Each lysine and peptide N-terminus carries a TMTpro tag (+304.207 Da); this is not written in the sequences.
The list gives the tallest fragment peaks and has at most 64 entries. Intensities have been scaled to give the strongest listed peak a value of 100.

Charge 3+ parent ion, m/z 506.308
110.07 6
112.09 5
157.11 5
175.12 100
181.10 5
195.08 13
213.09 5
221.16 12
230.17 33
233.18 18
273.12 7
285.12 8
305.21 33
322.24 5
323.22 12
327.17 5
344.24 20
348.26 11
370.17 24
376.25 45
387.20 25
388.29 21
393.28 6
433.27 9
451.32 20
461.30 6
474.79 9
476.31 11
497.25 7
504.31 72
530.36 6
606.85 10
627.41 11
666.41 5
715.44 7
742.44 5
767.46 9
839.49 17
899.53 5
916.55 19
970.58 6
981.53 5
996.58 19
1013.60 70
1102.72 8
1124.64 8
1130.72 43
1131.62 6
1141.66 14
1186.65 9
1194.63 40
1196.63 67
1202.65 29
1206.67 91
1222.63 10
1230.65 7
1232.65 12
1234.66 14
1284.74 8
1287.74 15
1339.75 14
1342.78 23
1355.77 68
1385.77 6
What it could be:
1) AQPPKPDR, 98%
Modified residues: only the fixed ones
Calculated mass: 1515.9019 Da
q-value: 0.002
Source protein: NHS-like protein 3 (Nhsl3, A2A7S8)
Protein positions: 547-554
Protein's organism: Mus musculus
Interpreted peaks:
* 112.09 = immonium R-NH3
* 157.11 = y_1-H2O+
* 175.12 = y_1+
* 273.12 = y_2-NH3+
* 305.21 = whole tag
* 348.26 = a_1+
* 370.17 = y_3-NH3+
* 376.25 = b_1+
* 387.20 = y_3+
* 476.31 = a_2+
* 504.31 = b_2+
* 627.41 = PPK internal
* 742.44 = PKPD internal
* 839.49 = PPKPD internal
* 899.53 = y_5-NH3+
* 916.55 = y_5+
* 996.58 = y_6-NH3+
* 1013.60 = y_6+
* 1102.72 = a_5+
* 1124.64 = y_7-NH3+
* 1130.72 = b_5+
* 1141.66 = y_7+
* 1342.78 = b_7+

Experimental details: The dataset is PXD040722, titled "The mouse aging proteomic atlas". Origin (species): Mus musculus. Experimental condition: strain: C57BL/6J; genotype: wild type; mixed in run: ages 6, 15, 24 and 30 months. Protease: trypsin. What were the spectra measured on? Orbitrap Fusion Lumos.